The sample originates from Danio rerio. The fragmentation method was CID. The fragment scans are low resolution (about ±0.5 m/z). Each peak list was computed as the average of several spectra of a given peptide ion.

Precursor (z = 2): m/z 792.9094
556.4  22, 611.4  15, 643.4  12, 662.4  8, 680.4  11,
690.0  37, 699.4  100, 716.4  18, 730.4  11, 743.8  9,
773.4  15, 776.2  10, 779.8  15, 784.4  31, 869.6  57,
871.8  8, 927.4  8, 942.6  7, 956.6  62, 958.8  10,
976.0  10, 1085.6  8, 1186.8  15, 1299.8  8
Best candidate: TSPLTESPESPIQAK
Posterior probability: 99%
PTMs: none
Theoretical neutral mass: 1583.8043 Da
Cleavages seen: 7 of 14
Order not shown by the fragments: T1-P3, P8-E9, P11-K15
Peak identities: 556.4 y5, 611.4 b6-18, 643.4 y6, 690.0 y13-18(2+), 716.4 b7, 784.4 precursor-18(2+), 869.6 y8, 942.6 b9, 956.6 y9, 1085.6 y10, 1186.8 y11, 1299.8 y12